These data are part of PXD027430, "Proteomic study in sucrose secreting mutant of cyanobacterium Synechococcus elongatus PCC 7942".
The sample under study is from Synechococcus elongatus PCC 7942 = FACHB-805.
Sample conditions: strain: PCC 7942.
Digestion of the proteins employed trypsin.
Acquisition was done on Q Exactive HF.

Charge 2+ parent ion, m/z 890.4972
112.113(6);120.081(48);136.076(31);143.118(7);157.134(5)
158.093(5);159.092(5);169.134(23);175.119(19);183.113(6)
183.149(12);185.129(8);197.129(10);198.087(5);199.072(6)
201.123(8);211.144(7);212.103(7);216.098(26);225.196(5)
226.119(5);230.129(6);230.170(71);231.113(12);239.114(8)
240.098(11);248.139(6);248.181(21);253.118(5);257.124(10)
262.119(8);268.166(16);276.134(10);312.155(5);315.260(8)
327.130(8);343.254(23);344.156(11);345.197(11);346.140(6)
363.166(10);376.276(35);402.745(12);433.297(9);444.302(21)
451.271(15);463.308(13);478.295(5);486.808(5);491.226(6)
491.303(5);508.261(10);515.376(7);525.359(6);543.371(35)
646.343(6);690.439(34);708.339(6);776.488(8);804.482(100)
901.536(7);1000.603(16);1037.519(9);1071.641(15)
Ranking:
1. [TMT6plex]-ITVFNPVALSQQFS [99%]
Mods: a TMT 6/10/11-plex tag on the N-terminus
Elemental formula: C80[13C]4H131N18[15N]O23
Monoisotopic mass: 1778.9770 Da
Protein match: Global nitrogen regulator (ntcA, P29283)
Protein positions: 209-222
Measured neutral mass: 1778.980 Da
Peak annotations: 120.081 immonium F, 230.170 intact tag, 253.118 y2, 268.166 internal-PVA, 315.260 a1, 343.254 b1, 344.156 internal-SQQ, 363.166 y3-H2O, 444.302 b2, 491.226 y4-H2O, 515.376 a3, 525.359 b3-H2O, 543.371 b3, 690.439 b4, 776.488 a5, 804.482 b5, 901.536 b6, 1000.603 b7, 1071.641 b8